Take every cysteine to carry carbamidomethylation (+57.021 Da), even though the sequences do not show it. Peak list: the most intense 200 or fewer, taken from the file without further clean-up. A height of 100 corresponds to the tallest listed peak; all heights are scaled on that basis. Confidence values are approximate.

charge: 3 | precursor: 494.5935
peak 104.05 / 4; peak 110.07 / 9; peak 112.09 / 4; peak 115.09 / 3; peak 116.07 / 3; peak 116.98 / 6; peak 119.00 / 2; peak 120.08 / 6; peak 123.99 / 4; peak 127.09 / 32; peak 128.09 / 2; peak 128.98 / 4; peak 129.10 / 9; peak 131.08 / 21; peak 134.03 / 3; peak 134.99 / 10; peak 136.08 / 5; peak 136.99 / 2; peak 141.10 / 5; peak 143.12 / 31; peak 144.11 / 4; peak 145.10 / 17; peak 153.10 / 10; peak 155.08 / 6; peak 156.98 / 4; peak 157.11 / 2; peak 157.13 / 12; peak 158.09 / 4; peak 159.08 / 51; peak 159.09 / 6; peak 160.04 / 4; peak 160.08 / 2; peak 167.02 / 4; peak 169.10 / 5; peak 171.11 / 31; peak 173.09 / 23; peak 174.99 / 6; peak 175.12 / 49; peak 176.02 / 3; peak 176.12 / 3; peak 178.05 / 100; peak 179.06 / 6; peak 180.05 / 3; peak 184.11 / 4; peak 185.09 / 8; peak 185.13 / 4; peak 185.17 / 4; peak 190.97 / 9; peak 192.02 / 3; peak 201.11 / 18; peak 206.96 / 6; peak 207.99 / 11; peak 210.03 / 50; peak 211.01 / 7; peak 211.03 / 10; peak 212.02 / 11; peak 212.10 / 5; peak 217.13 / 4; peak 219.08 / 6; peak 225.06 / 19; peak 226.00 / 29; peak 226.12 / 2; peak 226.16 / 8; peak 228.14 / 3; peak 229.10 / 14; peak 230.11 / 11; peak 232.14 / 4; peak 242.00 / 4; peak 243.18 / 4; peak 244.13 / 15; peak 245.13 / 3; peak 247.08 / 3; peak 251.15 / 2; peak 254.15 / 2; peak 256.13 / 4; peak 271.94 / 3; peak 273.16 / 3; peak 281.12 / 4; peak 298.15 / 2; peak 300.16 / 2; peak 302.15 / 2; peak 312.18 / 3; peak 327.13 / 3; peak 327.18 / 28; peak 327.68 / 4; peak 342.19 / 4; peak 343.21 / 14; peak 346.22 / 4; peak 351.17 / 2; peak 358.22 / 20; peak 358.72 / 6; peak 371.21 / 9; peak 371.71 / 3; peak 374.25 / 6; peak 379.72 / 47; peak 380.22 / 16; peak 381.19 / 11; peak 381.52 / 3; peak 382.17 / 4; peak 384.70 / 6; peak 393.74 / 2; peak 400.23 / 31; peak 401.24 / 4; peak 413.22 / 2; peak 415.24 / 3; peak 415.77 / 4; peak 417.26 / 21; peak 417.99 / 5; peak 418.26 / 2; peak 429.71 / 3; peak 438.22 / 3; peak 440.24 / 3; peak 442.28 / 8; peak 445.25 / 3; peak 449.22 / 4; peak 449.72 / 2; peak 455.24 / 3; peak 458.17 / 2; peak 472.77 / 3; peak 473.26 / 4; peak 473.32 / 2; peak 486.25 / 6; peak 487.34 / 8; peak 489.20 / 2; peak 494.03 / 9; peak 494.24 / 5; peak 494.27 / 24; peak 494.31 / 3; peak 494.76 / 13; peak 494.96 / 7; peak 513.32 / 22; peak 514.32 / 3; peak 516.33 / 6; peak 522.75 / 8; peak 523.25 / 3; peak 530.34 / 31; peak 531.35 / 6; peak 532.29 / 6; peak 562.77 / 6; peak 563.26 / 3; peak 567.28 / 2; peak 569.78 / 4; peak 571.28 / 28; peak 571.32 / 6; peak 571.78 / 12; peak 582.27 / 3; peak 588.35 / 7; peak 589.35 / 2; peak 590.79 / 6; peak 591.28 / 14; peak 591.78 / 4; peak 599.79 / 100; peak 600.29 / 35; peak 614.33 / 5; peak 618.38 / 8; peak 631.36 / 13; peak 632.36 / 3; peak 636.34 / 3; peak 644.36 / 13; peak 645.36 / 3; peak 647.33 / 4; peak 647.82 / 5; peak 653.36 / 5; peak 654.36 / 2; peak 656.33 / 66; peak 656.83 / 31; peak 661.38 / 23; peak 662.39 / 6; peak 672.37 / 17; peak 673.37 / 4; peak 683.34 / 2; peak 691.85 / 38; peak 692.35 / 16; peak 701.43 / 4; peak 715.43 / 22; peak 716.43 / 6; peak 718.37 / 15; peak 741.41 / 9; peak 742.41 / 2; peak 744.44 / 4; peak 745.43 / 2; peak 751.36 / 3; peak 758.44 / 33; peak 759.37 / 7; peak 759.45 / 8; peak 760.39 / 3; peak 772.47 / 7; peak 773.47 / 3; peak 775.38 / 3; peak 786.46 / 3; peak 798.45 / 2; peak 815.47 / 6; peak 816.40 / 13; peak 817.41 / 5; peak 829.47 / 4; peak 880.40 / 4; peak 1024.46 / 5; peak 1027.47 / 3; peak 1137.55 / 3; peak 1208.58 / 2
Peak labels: 175.12 y_1 +R, 312.18 y_2 +H, 440.24 y_3 +Q, 653.36 y_5 +GR, 327.18 y_5(2+), 384.70 y_6(2+) +D, 449.22 y_7(2+) +E, 522.75 y_8(2+) +F, 571.28 y_9(2+) +P, 599.79 y_10(2+) +G, 656.33 y_11(2+) +I, 691.85 y_12(2+) +A, 171.11 b_2 +VA, 157.11 y_1-H2O, 158.09 y_1-NH3, 636.34 y_5-NH3, 751.36 y_6-NH3, 880.40 y_7-NH3, 1027.47 y_8-NH3, 562.77 y_9-NH3(2+), 590.79 y_10-H2O(2+), 591.28 y_10-NH3(2+), 647.33 y_11-H2O(2+), 647.82 y_11-NH3(2+), 683.34 y_12-NH3(2+), 153.10 b_2-H2O, 143.12 a_2, 302.15 int(GPF), 489.20 int(PFED), 110.07 immonium H, 112.09 immonium R-NH3, 120.08 immonium F, 176.12 y_1 M+1, 327.68 y_5(2+) M+1, 449.72 y_7(2+) M+1, 523.25 y_8(2+) M+1, 563.26 y_9-NH3(2+) M+1, 571.78 y_9(2+) M+1, 591.78 y_10-NH3(2+) M+1, 600.29 y_10(2+) M+1, 656.83 y_11(2+) M+1, 692.35 y_12(2+) M+1
Best match: VAIGPFEDGRQHR
Probability: 99%
Molecular formula: C64H100N22O19; Precursor error: +3.5 ppm; Intensity explained: 31%; Bond coverage: 11 of 12; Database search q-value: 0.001; Source protein: Lipoprotein (NITINOP_0744, A0A0S4KMX2); Taxon: Candidatus Nitrospira; Precursor neutral mass: 1480.759 Da; Stretches of unproven order: G9-R10

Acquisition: Origin (species): Candidatus Nitrospira inopinata. Peptides were produced with trypsin as the protease. MS instrument: Q Exactive HF | fragmentation: HCD.